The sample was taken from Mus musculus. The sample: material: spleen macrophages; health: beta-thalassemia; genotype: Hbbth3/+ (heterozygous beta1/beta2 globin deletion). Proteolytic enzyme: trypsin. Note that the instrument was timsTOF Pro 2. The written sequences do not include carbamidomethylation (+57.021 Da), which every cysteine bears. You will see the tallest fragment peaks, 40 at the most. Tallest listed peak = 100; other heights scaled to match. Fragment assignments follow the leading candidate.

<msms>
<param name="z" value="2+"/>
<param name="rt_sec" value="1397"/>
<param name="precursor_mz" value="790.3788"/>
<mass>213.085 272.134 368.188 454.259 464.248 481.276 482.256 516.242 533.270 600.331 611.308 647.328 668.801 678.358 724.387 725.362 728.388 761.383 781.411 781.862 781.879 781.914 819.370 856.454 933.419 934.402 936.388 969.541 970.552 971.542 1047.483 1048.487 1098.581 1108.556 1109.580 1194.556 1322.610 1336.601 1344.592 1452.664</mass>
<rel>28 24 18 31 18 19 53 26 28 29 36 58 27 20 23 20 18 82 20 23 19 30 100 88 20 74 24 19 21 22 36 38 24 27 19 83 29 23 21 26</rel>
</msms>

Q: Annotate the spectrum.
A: [(272.134, "y2-NH3"), (368.188, "b3-H2O"), (516.242, "b4-NH3"), (533.270, "b4"), (647.328, "y5"), (761.383, "b6"), (781.862, "precursor-NH3++"), (819.370, "y7"), (933.419, "b8"), (934.402, "y8"), (1047.483, "y9"), (1048.487, "y9 iso1"), (1194.556, "y10"), (1322.610, "y11")]

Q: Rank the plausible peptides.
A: KEQFLDGDAWTNR
P(correct): 0.99
Other candidates: -

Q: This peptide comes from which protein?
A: Calreticulin (Calr, P14211), residues 24 to 36.

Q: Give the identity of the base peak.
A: The identity of the m/z 819.370 peak is y7: the last 7 residues (GDAWTNR), charge 1+.

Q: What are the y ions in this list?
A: y5, y7, y8, y9, y10 and y11.

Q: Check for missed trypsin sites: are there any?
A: 1 left uncut: after K1.